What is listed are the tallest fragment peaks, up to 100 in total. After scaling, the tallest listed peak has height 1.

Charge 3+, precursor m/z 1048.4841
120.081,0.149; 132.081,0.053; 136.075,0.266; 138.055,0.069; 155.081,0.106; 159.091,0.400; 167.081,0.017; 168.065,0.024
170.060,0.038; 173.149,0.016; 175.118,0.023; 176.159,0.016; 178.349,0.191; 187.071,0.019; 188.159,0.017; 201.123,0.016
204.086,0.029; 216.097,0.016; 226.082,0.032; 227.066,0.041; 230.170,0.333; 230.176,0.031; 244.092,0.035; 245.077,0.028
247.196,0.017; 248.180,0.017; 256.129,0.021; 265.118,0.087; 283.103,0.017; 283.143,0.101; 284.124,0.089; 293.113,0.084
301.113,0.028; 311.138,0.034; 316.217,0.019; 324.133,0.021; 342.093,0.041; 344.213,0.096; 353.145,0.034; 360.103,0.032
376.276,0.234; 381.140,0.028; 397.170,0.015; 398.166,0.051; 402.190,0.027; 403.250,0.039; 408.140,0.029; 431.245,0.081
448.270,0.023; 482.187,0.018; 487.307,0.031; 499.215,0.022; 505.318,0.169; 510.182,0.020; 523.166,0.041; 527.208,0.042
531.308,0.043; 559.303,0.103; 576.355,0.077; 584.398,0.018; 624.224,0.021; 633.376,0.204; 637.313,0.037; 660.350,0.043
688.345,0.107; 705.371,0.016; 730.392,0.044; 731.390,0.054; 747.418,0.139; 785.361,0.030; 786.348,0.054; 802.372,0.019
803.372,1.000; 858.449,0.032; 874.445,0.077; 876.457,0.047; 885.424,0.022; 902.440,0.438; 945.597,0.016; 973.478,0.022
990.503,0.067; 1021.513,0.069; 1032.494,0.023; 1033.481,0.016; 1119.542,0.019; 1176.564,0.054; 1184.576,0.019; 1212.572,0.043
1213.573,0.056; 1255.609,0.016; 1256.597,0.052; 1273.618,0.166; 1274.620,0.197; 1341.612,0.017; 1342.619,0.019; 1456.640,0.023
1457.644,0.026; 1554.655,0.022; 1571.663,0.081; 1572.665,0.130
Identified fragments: y(1) = 376.28 | y(2) = 505.32 | y(3) = 576.36 | y(4) = 633.38 | y(5) = 747.42 | y(6) = 876.46 | y(7) = 990.50 | y(8) = 1119.54 | y(9) = 1176.56 | y(10) = 1273.62 | y(10)++ = 637.31 | b(1) = 344.21 | b(2) = 431.25 | b(3) = 559.30 | b(4) = 688.35 | b(5) = 803.37 | b(6) = 902.44 | b(8) = 1212.57 | b(9) = 1341.61 | b(10) = 1456.64 | b(11) = 1571.66 | y(2)-H2O = 487.31 | y(5)-NH3 = 730.39 | y(6)-H2O = 858.45 | y(7)-NH3 = 973.48 | y(10)-H2O = 1255.61 | y(10)-NH3 = 1256.60 | b(5)-H2O = 785.36 | b(5)-NH3 = 786.35 | a(1) = 316.22 | a(2) = 403.25 | a(3) = 531.31 | a(4) = 660.35 | a(6) = 874.45 | a(8) = 1184.58 | int(PG) = 155.08 | int(GE) = 187.07 | int(SQ) = 216.10 | int(EN-H2O) = 226.08 | int(ED-H2O) = 227.07 | int(EN) = 244.09 | int(ED) = 245.08 | int(YE-CO) = 265.12 | int(GEN-H2O) = 283.10 | int(FY-CO) = 283.14 | int(PGE) = 284.12 | int(YE) = 293.11 | int(GEN) = 301.11 | int(FY) = 311.14 | int(EDD-H2O) = 342.09 | int(EDD) = 360.10 | int(PGEN) = 398.17 | int(YED) = 408.14 | int(YEDD) = 523.17 | int(PGENE) = 527.21 | imm. F = 120.08 | imm. Y = 136.08 | imm. W = 159.09 | tag ion = 230.17 | b(8) iso1 = 1213.57 | y(10) iso1 = 1274.62 | b(9) iso1 = 1342.62 | b(10) iso1 = 1457.64 | b(11) iso1 = 1572.67
Possible identities:
1. [+229.1629]-NSQEDVFYEDDIWPGENENGAEK[+229.1629] (confident)
PTMs: a TMT 6/10/11-plex tag on the N-terminus and a TMT 6/10/11-plex tag on K23
Elemental formula: C131[13C]8H201N31[15N]2O50
Error: -3.3 ppm
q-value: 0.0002
Observed mass: 3142.430 Da
Residues whose order the peaks leave open: F7-Y8, I12-W13

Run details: Organisms in this study: Homo sapiens and Mus musculus. Recorded for this sample: material: patient-derived xenograft tumor; clinical group: ER-positive breast cancer; fraction: 04. Proteins were cut into peptides with trypsin. Spectra were recorded on LTQ Orbitrap using HCD fragmentation.